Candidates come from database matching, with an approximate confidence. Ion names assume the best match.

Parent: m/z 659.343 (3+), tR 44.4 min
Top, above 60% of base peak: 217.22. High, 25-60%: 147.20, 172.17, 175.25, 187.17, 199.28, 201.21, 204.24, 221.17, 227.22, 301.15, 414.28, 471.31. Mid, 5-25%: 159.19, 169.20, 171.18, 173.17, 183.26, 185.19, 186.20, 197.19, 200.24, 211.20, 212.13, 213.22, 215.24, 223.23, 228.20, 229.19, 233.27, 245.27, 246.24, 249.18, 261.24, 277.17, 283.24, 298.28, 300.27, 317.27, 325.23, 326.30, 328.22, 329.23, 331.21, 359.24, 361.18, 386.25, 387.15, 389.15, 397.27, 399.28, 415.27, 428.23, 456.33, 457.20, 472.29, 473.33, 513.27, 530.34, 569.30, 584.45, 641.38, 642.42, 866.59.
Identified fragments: 147.20 is y(1) +K, 204.24 is y(2) +G, 317.27 is y(3) +L, 530.34 is y(5) +NV, 414.28 is y(11)^3, 866.59 is y(15)^2, 245.27 is b(2) +MI, 187.17 is y(2)-NH3, 300.27 is y(3)-NH3, 227.22 is b(2)-H2O, 328.22 is b(3)-H2O, 217.22 is a(2)
Assignment: MITFEDVRVPEENVLGK
How sure: 90%
PTMs: none; Formula: C87H142N22O28S; Intensity explained: 27%; Backbone bonds with an ion: 6 of 16; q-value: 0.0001; Species: Apis mellifera; Observed mass: 1975.007 Da

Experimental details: Sample origin: Apis mellifera. Experimental condition: material: hemocytes; extract: cell-surface tryptic shaving peptides. Digestion: trypsin. Mass spectrometer Orbitrap Exploris 240, fragmentation HCD. The fragment scans are low resolution (about ±0.5 m/z).